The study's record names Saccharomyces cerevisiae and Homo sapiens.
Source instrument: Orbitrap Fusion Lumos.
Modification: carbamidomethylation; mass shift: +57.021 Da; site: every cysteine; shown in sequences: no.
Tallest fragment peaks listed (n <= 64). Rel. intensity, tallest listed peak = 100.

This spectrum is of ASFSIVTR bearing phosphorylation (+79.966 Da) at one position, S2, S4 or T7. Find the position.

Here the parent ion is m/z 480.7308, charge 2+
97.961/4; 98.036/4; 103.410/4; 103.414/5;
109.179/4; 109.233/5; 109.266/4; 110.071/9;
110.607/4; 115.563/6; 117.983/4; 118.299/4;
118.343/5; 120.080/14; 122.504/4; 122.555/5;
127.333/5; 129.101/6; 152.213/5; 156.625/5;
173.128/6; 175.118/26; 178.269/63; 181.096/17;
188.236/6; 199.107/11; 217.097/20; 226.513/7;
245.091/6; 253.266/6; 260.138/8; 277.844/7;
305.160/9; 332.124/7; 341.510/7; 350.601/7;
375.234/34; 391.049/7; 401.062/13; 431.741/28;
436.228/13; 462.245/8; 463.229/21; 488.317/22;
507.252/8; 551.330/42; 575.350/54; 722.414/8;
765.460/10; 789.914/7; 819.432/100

A modification at S2 accounts for y5 at 575.350 and y6 at 722.414, whereas one at S4 does not. Looking at y3 at 375.234, y4 at 488.317 and y5 at 575.350, the match is with S2, not with T7. The modification resides on S2; written in full, AS[Phospho]FSIVTR.

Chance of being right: 99%
What each peak is: [(175.118, "y1"), (375.234, "y3"), (488.317, "y4"), (575.350, "y5"), (722.414, "y6"), (431.741, "parent-H3PO4++"), (120.080, "imm(F)")]